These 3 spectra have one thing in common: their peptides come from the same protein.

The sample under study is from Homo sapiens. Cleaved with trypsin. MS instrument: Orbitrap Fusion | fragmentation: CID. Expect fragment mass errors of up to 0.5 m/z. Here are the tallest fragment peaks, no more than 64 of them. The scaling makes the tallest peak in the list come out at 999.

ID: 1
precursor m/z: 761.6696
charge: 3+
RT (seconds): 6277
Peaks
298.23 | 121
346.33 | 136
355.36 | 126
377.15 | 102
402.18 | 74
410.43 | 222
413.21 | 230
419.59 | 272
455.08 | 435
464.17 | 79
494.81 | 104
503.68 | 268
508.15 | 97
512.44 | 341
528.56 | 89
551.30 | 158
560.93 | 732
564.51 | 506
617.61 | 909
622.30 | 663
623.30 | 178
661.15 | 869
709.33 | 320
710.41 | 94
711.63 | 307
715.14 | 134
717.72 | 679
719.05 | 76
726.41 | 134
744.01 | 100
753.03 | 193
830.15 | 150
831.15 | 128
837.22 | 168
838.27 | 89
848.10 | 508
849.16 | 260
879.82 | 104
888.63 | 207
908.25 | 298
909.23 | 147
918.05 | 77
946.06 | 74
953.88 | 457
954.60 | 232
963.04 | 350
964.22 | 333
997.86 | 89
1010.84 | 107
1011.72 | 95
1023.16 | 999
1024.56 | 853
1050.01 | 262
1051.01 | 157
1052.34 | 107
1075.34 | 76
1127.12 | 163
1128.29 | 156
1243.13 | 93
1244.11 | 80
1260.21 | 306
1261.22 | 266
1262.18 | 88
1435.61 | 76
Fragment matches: 377.15 = y3, 508.15 = y4, 848.10 = y7, 963.04 = y8, 1050.01 = y9, 1260.21 = y11, 464.17 = b2, 622.30 = b4, 837.22 = b6, 908.25 = b7, 1023.16 = b8, 560.93 = b9++, 617.61 = b10++, 661.15 = b11++, 1435.61 = b12, 888.63 = b15++, 953.88 = b16++, 1010.84 = b17++, 1075.34 = b18++, 830.15 = y7-H2O, 946.06 = y8-NH3, 709.33 = b5 or b12-H2O++, 623.30 = b4 isotope, 838.27 = b6 isotope, 849.16 = y7 isotope, 909.23 = b7 isotope, 1051.01 = y9 isotope, 1261.22 = y11 isotope
Interpretation: [+229.1629]-SFSASQADPLSDPDQMNED
Assignment confidence: 0.99

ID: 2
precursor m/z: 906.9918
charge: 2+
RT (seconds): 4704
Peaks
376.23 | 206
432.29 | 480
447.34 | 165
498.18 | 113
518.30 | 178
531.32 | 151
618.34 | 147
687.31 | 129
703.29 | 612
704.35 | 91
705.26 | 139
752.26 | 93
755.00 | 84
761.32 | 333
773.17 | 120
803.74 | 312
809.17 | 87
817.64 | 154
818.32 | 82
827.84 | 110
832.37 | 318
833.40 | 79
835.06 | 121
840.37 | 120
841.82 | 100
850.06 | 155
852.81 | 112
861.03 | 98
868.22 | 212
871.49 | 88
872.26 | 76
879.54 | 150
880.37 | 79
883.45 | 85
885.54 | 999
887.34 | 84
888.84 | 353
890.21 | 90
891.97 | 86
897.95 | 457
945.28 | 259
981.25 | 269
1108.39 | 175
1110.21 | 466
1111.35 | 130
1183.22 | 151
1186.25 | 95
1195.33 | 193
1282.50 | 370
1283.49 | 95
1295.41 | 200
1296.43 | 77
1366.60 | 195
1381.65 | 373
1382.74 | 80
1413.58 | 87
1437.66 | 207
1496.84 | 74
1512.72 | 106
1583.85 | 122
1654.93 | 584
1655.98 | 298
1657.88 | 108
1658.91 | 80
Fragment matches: 376.23 = y1, 447.34 = y2, 518.30 = y3, 703.29 = y5, 832.37 = y6, 945.28 = y7, 1108.39 = y8, 1195.33 = y9, 1282.50 = y10, 1381.65 = y11, 1496.84 = y12, 432.29 = b2, 531.32 = b3, 618.34 = b4, 705.26 = b5, 868.22 = b6, 981.25 = b7, 1110.21 = b8, 1295.41 = b10, 1366.60 = b11, 1437.66 = b12, 687.31 = b5-H2O, 897.95 = p-H2O++, 704.35 = y5 isotope, 833.40 = y6 isotope, 1111.35 = b8 isotope, 1283.49 = y10 isotope, 1296.43 = b10 isotope, 1382.74 = y11 isotope
Interpretation: [+229.1629]-SDVSSYLEGQAAK[+229.1629]
Assignment confidence: 0.99

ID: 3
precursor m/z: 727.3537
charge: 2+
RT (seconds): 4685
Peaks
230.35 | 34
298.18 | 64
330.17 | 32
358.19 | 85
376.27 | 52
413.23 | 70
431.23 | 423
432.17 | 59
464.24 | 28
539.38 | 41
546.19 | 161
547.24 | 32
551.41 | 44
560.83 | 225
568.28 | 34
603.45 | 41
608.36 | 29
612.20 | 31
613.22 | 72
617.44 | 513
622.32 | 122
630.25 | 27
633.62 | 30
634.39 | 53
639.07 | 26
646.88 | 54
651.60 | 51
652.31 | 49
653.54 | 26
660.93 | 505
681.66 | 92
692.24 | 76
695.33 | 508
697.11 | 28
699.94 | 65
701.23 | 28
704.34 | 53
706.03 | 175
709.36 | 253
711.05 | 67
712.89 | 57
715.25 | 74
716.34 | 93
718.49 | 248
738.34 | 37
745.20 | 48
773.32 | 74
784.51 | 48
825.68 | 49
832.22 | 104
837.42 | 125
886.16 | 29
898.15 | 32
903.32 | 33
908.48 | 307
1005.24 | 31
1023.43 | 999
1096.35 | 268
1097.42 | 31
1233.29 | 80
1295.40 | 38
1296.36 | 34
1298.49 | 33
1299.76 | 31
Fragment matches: 431.23 = y4, 546.19 = y5, 617.44 = y6, 832.22 = y8, 903.32 = y9, 464.24 = b2, 551.41 = b3, 622.32 = b4, 709.36 = b5, 837.42 = b6, 908.48 = b7, 1023.43 = b8, 413.23 = y4-H2O, 718.49 = p-H2O++, 432.17 = y4 isotope, 547.24 = y5 isotope
Interpretation: [+229.1629]-SFSASQADPLSD
Assignment confidence: 0.99

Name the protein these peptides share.
Pro-glucagon (GCG, P01275).

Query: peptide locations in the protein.
SFSASQADPLSD (32-43), SFSASQADPLSDPDQMNED (32-50), SDVSSYLEGQAAK (105-117).

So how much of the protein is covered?
32 of 180 amino acid residues (18%).